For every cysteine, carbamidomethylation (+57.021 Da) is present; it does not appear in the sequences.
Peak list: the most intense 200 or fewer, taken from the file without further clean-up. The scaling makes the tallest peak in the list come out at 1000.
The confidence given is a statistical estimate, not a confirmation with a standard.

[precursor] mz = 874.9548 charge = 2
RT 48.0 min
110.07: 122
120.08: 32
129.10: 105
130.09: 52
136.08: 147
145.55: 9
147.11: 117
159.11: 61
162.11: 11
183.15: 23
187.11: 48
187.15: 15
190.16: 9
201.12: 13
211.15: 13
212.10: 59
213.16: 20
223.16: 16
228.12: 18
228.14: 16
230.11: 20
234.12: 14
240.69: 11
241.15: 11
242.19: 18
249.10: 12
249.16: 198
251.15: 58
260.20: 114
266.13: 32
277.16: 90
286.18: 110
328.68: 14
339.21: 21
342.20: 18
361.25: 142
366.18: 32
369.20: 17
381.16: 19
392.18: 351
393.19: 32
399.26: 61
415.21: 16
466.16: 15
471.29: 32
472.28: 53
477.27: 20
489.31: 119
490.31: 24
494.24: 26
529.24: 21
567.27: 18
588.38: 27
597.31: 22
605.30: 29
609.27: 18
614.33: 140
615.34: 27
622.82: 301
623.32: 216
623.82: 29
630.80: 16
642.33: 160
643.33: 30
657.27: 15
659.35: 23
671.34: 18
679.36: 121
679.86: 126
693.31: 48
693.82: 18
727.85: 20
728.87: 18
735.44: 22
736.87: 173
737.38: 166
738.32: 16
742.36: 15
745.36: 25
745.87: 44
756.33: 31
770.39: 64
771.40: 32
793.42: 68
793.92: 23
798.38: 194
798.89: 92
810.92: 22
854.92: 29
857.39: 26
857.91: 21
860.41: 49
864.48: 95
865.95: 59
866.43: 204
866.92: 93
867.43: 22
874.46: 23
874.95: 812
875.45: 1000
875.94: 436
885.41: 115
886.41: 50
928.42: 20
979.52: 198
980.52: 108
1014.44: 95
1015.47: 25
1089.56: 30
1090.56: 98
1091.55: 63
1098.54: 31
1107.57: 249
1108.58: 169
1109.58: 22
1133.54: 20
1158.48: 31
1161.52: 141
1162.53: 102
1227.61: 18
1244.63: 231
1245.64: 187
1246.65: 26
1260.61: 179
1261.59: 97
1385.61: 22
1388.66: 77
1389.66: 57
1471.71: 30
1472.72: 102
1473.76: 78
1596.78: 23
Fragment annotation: 147.11 = y1 +K, 260.20 = y2 +L, 361.25 = y3 +T, 489.31 = y4 +Q, 588.38 = y5 +V, 735.44 = y6 +F, 864.48 = y7 +E, 979.52 = y8 +D, 1107.57 = y9 +Q, 1244.63 = y10 +H, 622.82 = y10++, 679.36 = y11++ +L, 1472.72 = y12 +D, 736.87 = y12++, 793.42 = y13++ +I, 277.16 = b2 +YI, 392.18 = b3 +D, 642.33 = b5 +LH, 770.39 = b6 +Q, 885.41 = b7 +D, 1161.52 = b9 +EF, 1260.61 = b10 +V, 630.80 = b10++, 1388.66 = b11 +Q, 745.36 = b12++ +T, 129.10 = y1-H2O, 130.09 = y1-NH3, 242.19 = y2-H2O, 471.29 = y4-H2O, 472.28 = y4-NH3, 1089.56 = y9-H2O, 1090.56 = y9-NH3, 1227.61 = y10-NH3, 1471.71 = b12-H2O, 249.16 = a2, 614.33 = a5, 1133.54 = a9, 865.95 = parent-H2O++, 866.43 = parent-NH3++, 874.95 = parent++, 212.10 = internal QT-H2O, 223.16 = internal LH-CO, 228.14 = internal VQ, 230.11 = internal QT, 251.15 = internal LH, 266.13 = internal HQ, 342.20 = internal IDL, 366.18 = internal DLH, 381.16 = internal HQD, 494.24 = internal DLHQ, 110.07 = immonium H, 120.08 = immonium F, 136.08 = immonium Y, 393.19 = b3 iso1, 490.31 = y4 iso1, 623.32 = y10++ iso1, 623.82 = y10++ iso2, 643.33 = b5 iso1, 679.86 = y11++ iso1, 737.38 = y12++ iso1, 745.87 = b12++ iso1, 793.92 = y13++ iso1, 875.45 = parent++ iso1, 875.94 = parent++ iso2, 886.41 = b7 iso1, 980.52 = y8 iso1, 1091.55 = y9-NH3 iso1, 1108.58 = y9 iso1, 1109.58 = y9 iso2, 1162.53 = b9 iso1, 1245.64 = y10 iso1, 1246.65 = y10 iso2, 1389.66 = b11 iso1
Candidate peptides: {"YIDLHQDEFVQTLK": "firm, 99%"}
Modifications: none
Chemical formula: C80H121N19O25
Precursor mass error: +9.7 ppm
Intensity explained: 82%
Backbone bonds with an ion: 13 of 13
Observed mass: 1747.895 Da
Order not shown by the fragments: none

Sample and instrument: Organism: Homo sapiens. The fragments were produced by HCD.